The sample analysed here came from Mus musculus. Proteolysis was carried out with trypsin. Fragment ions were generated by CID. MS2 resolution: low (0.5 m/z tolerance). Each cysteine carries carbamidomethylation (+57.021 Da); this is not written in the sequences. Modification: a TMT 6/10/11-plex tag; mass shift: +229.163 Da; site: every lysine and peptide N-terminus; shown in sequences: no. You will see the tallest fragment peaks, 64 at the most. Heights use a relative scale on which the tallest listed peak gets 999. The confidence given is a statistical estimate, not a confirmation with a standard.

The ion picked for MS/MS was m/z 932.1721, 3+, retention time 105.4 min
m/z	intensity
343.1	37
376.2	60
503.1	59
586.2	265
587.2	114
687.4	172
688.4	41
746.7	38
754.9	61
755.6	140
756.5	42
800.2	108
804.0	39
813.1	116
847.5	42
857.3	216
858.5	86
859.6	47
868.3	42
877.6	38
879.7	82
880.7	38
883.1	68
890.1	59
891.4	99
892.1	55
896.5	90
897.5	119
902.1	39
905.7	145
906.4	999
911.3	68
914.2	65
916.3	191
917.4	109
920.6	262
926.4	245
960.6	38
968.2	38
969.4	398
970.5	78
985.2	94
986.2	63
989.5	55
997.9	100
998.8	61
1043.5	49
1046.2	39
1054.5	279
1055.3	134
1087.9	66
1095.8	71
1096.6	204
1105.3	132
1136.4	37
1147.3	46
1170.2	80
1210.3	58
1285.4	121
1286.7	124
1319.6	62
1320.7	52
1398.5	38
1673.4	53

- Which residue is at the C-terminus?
  Lysine, symbol K.

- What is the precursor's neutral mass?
  It is 2793.494 Da, since (m/z − 1.00728) × 3 gives that value.

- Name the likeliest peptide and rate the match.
  LCPTVQLEDICNHQGLTPLK [firm, 99%]

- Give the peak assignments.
  969.4 = b14^2; 1054.5 = b16^2; 586.2 = y3; 926.4 = p-H2O^3; 857.3 = y6; 687.4 = y4; 905.7 = b13^2; 755.6 = y11^2; 1105.3 = b17^2 or y8-NH3; 1285.4 = b9; 813.1 = y12^2; 587.2 = y3 M+1; 800.2 = b5 or y5; 997.9 = b15^2 or y15^2; 985.2 = y7; 858.5 = y6 M+1; 1095.8 = b17-H2O^2; 911.3 = b6-NH3; 986.2 = y7 M+1; 503.1 = b2; 868.3 = y13-H2O^2; 688.4 = y4 M+1; 1398.5 = b10; 343.1 = b1

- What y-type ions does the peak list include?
  y3, y4, y6, y7, y11 and y12.

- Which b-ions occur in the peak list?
  b1, b2, b9, b10, b13, b14 and b16.